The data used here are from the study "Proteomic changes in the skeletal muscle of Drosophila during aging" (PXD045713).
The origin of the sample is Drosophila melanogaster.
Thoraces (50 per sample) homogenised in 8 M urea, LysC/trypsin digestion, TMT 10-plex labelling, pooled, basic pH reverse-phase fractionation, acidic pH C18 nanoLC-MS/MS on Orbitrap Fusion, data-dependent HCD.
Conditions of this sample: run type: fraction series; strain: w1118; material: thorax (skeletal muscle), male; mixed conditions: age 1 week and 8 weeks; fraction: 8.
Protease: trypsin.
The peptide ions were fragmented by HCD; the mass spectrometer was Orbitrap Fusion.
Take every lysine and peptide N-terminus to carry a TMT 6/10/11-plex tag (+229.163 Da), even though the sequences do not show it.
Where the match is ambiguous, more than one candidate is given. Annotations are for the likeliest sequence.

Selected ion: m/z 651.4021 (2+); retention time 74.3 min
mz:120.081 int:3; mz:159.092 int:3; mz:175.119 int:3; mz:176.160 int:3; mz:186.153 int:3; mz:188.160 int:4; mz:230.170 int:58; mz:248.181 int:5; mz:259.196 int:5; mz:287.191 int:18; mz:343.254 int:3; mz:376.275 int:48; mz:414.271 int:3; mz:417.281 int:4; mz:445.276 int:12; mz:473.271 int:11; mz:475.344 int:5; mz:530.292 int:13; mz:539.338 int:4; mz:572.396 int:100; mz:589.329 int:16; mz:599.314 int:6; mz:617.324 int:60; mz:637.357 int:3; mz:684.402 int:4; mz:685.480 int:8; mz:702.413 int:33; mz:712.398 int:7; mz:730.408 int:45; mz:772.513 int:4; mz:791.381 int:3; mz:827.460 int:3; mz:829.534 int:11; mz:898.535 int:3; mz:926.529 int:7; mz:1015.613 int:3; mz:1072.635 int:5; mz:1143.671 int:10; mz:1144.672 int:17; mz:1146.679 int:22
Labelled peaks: 376.275: y1, 475.344: y2, 572.396: y3, 685.480: y4, 772.513: y5, 829.534: y6, 1015.613: y7, 287.191: b1, 473.271: b2, 530.292: b3, 617.324: b4, 730.408: b5, 827.460: b6, 926.529: b7, 599.314: b4-H2O, 712.398: b5-H2O, 259.196: a1, 445.276: a2, 589.329: a4, 702.413: a5, 898.535: a7, 159.092: W immonium, 230.170: tag ion
First choice: GWGSIPVK (99%)
Mods: only the fixed ones; Formula: C56[13C]8H102N12[15N]2O14; Calculated mass: 1300.7909 Da; Mass error: -1.0 ppm; Explained intensity: 83%; Order not shown by the fragments: none